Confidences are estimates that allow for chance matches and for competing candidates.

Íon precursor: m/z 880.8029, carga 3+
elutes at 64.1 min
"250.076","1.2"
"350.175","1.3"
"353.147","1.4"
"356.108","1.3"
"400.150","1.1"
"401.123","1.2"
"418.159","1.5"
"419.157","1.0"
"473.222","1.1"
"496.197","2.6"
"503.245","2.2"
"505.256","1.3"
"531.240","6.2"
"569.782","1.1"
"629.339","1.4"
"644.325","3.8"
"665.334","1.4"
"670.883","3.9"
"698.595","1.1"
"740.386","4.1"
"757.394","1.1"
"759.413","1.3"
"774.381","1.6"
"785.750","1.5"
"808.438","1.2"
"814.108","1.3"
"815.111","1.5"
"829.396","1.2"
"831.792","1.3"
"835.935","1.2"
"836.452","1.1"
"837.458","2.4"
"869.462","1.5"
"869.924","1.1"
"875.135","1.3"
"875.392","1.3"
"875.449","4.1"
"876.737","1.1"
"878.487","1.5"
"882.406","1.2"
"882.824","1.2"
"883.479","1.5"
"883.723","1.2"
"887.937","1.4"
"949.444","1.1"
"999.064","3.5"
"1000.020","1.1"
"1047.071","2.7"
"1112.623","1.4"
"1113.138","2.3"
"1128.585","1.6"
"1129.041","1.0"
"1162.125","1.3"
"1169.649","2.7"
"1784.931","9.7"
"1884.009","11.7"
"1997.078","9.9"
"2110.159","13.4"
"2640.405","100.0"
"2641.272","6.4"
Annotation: 400.150: b4-H2O, 401.123: b4-NH3, 418.159: b4, 503.245: a5, 531.240: b5, 644.325: b6, 670.883: y11 2+, 740.386: b7-NH3, 757.394: b7, 835.935: y14 2+, 875.135: prec-NH3 3+, 1047.071: y18-NH3 2+, 1128.585: b20 2+, 1169.649: y20 2+, 1784.931: y15, 1884.009: y16, 1997.078: y17, 2110.159: y18, 2640.405: prec
Proposed peptide: NSTDIILVNTNDKTEDRVNLPIR 90%
Elemental formula: C111H190N34O40; Monoisotopic mass: 2639.3879 Da; Intensity explained: 73%; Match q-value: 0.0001; Protein match: Hypothetical lipoprotein (Fjoh_1435, A5FK08); Species: Flavobacterium johnsoniae

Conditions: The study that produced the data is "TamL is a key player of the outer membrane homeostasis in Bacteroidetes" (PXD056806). The sample was sourced from Flavobacterium johnsoniae. Sample details: medium: CYE medium. The sample was digested using trypsin. Spectra were acquired on timsTOF Pro.